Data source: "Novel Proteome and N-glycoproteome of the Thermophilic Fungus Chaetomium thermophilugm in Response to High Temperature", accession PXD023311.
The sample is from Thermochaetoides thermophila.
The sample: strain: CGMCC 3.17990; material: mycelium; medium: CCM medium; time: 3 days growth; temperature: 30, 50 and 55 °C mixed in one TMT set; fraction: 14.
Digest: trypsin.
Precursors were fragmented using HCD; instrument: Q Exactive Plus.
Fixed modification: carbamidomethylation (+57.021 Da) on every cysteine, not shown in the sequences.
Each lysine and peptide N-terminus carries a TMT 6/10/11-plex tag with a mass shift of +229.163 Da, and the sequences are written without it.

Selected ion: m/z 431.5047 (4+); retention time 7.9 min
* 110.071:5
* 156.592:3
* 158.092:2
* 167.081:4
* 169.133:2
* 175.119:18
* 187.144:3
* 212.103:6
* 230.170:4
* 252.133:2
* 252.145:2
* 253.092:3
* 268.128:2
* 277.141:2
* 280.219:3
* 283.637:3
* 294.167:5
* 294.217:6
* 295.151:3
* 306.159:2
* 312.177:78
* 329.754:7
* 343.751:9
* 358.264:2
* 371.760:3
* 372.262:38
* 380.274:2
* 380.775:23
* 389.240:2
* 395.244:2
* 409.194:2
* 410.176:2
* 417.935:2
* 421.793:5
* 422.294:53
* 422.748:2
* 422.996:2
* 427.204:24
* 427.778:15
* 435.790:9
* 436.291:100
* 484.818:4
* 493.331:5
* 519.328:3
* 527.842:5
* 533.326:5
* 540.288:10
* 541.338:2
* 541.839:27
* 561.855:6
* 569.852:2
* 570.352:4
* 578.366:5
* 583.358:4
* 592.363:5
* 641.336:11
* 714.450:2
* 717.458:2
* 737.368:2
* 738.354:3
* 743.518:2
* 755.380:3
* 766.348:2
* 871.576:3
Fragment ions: 175.119 [y1], 312.177 [y2], 156.592 [y2^2+], 427.204 [y3], 540.288 [y4], 641.336 [y5], 755.380 [y6], 294.217 [b1^2+], 343.751 [b2^2+], 743.518 [b3], 372.262 [b3^2+], 871.576 [b4], 436.291 [b4^2+], 484.818 [b5^2+], 541.839 [b6^2+], 592.363 [b7^2+], 158.092 [y1-NH3], 294.167 [y2-H2O], 295.151 [y2-NH3], 409.194 [y3-H2O], 410.176 [y3-NH3], 737.368 [y6-H2O], 738.354 [y6-NH3], 427.778 [b4-NH3^2+], 533.326 [b6-NH3^2+], 583.358 [b7-H2O^2+], 212.103 [int(PN)], 253.092 [int(DH)], 110.071 [immonium H], 230.170 [intact tag]
Call: KVGQPNTIDHR
Confidence: confident
Alternatives: none
PTMs: only the fixed ones
Precursor mass error: -2.6 ppm
Taxon: Chaetomium thermophilum
Observed mass: 1721.990 Da
Residues whose order the peaks leave open: none